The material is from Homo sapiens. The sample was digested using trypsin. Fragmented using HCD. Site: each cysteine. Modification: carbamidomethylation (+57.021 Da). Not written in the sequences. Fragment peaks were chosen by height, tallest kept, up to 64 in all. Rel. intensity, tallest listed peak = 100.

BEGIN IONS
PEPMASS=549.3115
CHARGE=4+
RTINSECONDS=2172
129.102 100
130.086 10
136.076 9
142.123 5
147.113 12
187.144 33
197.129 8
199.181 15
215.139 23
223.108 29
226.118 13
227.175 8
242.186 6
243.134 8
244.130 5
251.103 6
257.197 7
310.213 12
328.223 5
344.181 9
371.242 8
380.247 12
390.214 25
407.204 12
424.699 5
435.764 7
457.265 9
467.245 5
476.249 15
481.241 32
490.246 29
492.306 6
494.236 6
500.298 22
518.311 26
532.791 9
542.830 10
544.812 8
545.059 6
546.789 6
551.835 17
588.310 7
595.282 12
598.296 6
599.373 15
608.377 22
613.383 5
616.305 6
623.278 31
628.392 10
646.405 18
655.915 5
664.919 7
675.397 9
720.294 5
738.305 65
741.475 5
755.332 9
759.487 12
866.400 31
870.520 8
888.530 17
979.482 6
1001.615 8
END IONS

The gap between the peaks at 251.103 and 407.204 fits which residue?
A difference of 156.101 is observed; it matches arginine (R), residue mass 156.101.

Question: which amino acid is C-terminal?
The residue is lysine (K).

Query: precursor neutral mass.
Computed: 2193.217 Da. Method: (m/z − 1.00728) × 4.

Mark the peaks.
[(147.113, "y1+ +K"), (390.214, "y3+ +GW"), (518.311, "y4+ +K"), (646.405, "y5+ +K"), (759.487, "y6+ +I"), (380.247, "y6++"), (888.530, "y7+ +E"), (1001.615, "y8+ +I"), (551.835, "y9++ +T"), (608.377, "y10++ +L"), (664.919, "y11++ +I"), (251.103, "b2+ +SY"), (407.204, "b3+ +R"), (494.236, "b4+ +S"), (623.278, "b5+ +E"), (738.305, "b6+ +D"), (866.400, "b7+ +K"), (979.482, "b8+ +I"), (490.246, "b8++"), (546.789, "b9++ +L"), (129.102, "y1-H2O+"), (130.086, "y1-NH3+"), (500.298, "y4-H2O+"), (870.520, "y7-H2O+"), (435.764, "y7-H2O++"), (492.306, "y8-H2O++"), (542.830, "y9-H2O++"), (599.373, "y10-H2O++"), (655.915, "y11-H2O++"), (720.294, "b6-H2O+"), (424.699, "b7-H2O++"), (481.241, "b8-H2O++"), (588.310, "b10-H2O++"), (223.108, "a2+"), (595.282, "a5+"), (544.812, "prec-H2O++++"), (545.059, "prec-NH3++++"), (187.144, "LT-CO internal"), (197.129, "LT-H2O internal"), (199.181, "IL-CO internal"), (215.139, "LT internal"), (227.175, "IL internal"), (242.186, "KI internal"), (243.134, "IE internal"), (244.130, "DK internal"), (257.197, "KK internal"), (310.213, "ILT-H2O internal"), (328.223, "ILT internal"), (344.181, "TIE internal"), (457.265, "LTIE internal"), (136.076, "immonium Y")]

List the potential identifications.
SYRSEDKILTIEIKKGWK [0.99]